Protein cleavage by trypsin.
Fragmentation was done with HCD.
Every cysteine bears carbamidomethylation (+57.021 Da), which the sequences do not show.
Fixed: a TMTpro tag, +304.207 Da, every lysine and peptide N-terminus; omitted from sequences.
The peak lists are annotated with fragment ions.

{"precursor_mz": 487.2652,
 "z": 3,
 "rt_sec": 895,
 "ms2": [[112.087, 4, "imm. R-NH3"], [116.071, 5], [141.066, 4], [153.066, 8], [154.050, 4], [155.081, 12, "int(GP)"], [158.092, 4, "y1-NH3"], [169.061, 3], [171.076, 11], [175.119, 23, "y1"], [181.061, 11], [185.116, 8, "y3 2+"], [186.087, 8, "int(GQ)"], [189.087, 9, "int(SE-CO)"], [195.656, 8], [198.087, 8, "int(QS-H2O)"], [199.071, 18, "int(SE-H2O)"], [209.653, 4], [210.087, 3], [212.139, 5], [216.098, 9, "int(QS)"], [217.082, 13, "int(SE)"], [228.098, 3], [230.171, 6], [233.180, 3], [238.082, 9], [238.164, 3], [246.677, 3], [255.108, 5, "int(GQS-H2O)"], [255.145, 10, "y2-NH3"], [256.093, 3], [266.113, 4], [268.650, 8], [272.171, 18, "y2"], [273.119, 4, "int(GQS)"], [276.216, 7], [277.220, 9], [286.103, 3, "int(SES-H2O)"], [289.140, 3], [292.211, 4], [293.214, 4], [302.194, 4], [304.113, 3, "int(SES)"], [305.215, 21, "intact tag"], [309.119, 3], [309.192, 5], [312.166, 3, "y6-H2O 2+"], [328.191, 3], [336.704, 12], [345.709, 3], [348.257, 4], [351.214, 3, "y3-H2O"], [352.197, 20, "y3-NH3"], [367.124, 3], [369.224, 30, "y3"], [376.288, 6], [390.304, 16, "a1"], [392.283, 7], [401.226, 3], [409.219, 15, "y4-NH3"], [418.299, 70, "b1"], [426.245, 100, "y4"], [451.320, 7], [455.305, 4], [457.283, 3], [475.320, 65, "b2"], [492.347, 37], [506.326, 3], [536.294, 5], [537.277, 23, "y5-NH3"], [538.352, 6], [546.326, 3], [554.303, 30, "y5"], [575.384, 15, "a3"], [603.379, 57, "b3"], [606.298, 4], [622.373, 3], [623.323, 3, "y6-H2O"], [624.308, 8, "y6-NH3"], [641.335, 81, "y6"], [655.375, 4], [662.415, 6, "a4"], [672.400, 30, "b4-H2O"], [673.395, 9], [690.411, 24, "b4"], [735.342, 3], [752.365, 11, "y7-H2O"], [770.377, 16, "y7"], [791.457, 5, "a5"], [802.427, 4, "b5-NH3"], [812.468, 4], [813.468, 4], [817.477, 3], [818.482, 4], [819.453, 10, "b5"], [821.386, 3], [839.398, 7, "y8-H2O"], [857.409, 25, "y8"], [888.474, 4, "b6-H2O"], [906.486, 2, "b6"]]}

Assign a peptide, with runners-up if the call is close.
#1 LGQSESQGPPR | 0.99

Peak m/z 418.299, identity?
What appears at m/z 418.299 is b1, namely the first residue (L), charge 1+.

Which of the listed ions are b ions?
b1, b2, b3, b4, b5 and b6.

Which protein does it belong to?
26S proteasome non-ATPase regulatory subunit 9 (PSMD9, O00233), residues 124 to 134.

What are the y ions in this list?
y1, y2, y3, y4, y5, y6, y7 and y8.